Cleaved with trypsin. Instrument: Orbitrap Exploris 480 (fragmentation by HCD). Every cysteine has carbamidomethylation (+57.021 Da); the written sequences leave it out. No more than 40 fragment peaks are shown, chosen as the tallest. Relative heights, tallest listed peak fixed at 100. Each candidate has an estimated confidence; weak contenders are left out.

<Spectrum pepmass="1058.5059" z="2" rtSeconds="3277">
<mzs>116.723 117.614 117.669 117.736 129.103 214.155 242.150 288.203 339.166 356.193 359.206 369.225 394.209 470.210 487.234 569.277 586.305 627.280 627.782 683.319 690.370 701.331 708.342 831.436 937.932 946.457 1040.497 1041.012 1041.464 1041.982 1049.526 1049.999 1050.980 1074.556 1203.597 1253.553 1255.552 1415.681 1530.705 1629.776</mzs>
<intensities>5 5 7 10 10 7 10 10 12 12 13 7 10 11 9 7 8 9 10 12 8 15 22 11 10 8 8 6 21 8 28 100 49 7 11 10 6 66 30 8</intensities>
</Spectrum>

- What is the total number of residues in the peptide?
  It has 19 residues.

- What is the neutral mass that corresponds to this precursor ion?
  Take the m/z, subtract 1.00728, multiply what remains by 2, and you get 2114.997 Da.

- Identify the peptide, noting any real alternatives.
  QLNMVDPDEKDSTGNLPSR
Est. probability: 99%

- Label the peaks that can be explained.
  214.155  a(2)
242.150  b(2)
339.166  b(3)-NH3
356.193  b(3)
359.206  y(3)
470.210  b(4)-NH3
487.234  b(4)
569.277  b(5)-NH3
586.305  b(5)
683.319  b(6)-H2O
701.331  b(6)
708.342  y(13)++
831.436  y(8)
937.932  y(17)++
946.457  y(9)
1049.999  parent-NH3++
1074.556  y(10)
1203.597  y(11)
1415.681  y(13)
1629.776  y(15)

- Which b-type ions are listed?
  b2, b3, b4, b5 and b6.

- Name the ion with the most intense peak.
  The signal at m/z 1049.999 corresponds to parent-NH3++, namely the whole peptide after loss of ammonia.

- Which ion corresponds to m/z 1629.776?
  Ion: y(15). m/z: 1629.776. Corresponds to the last 15 residues (VDPDEKDSTGNLPSR), charge 1+.